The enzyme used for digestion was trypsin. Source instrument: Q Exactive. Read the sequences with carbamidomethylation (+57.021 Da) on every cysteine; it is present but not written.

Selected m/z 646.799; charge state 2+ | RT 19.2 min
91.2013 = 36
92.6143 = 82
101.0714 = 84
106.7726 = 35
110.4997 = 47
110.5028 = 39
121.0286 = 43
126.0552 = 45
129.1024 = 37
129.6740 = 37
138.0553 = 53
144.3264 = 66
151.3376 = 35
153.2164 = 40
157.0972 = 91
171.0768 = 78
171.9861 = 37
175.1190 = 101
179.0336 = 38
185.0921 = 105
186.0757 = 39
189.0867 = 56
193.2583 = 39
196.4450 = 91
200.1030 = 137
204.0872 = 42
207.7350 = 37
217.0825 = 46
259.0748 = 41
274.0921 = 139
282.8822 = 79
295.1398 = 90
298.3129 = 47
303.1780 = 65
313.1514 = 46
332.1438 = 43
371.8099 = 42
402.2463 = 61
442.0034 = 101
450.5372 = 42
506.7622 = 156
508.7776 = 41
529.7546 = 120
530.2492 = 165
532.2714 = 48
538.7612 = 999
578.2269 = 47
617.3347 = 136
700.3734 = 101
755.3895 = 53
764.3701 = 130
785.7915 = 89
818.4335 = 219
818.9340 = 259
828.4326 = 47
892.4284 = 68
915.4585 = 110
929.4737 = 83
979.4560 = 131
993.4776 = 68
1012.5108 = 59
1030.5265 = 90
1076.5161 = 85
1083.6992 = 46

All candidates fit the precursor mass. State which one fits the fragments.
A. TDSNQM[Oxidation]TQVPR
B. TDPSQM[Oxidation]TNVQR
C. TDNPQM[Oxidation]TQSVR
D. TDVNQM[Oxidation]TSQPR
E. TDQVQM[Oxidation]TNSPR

TDPSQM[Oxidation]TNVQR, listed as B.

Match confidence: 0.99
Peak assignments: 101.07 [imm(Q)], 175.12 [y1], 189.09 [a2], 217.08 [b2], 295.14 [int(PSQ-H2O)], 303.18 [y2], 313.15 [int(PSQ)], 402.25 [y3], 506.76 [y9-CH4SO++], 529.75 [y9-H2O++], 530.25 [y9-NH3++], 538.76 [y9++], 617.33 [y5], 700.37 [y6-CH4SO], 764.37 [y6], 828.43 [y7-CH4SO], 892.43 [y7], 915.46 [y8-CH4SO], 979.46 [y8], 1012.51 [y9-CH4SO], 1076.52 [y9]